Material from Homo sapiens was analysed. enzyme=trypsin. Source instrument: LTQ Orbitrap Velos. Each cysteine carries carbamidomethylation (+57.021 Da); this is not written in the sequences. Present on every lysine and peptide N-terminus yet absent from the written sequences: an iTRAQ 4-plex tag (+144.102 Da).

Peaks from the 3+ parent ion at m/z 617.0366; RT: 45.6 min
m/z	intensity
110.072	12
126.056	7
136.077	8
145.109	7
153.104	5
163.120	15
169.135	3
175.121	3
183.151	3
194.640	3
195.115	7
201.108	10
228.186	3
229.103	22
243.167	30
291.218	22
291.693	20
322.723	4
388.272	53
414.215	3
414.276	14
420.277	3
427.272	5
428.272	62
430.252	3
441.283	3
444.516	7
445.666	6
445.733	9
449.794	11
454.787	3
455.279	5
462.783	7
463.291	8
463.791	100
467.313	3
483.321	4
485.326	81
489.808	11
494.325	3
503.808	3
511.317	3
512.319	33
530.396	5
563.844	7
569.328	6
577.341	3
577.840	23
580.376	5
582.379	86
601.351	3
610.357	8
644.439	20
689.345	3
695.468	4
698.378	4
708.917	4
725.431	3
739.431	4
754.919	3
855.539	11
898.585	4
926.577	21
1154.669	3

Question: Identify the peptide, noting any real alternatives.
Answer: LKNPNAPMLPPPK (high, 90%)

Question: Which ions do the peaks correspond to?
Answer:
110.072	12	none
126.056	7	none
136.077	8	none
145.109	7	whole tag
153.104	5	none
163.120	15	none
169.135	3	none
175.121	3	none
183.151	3	none
194.640	3	y2^2
195.115	7	int(PP)
201.108	10	int(PM-28)
228.186	3	none
229.103	22	int(PM)
243.167	30	y3^2
291.218	22	y1
291.693	20	y4^2
322.723	4	b3^2
388.272	53	y2
414.215	3	none
414.276	14	none
420.277	3	none
427.272	5	none
428.272	62	b5^2
430.252	3	none
441.283	3	none
444.516	7	none
445.666	6	none
445.733	9	none
449.794	11	none
454.787	3	b6-18^2
455.279	5	b6-17^2
462.783	7	none
463.291	8	none
463.791	100	b6^2
467.313	3	y3-18
483.321	4	none
485.326	81	y3
489.808	11	none
494.325	3	none
503.808	3	b7-17^2
511.317	3	none
512.319	33	b7^2
530.396	5	b2
563.844	7	none
569.328	6	b8-17^2
577.341	3	none
577.840	23	b8^2
580.376	5	none
582.379	86	y4
601.351	3	none
610.357	8	none
644.439	20	b3
689.345	3	none
695.468	4	y5
698.378	4	none
708.917	4	none
725.431	3	none
739.431	4	none
754.919	3	none
855.539	11	b5
898.585	4	a6
926.577	21	b6
1154.669	3	b8

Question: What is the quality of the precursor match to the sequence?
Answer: By calculation the m/z is 617.0413, which means an error of -7.6 ppm.

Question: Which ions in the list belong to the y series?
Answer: y1, y2, y3, y4 and y5.

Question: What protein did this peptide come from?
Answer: U2 snRNP-associated SURP motif-containing protein (U2SURP, O15042), residues 391 to 403.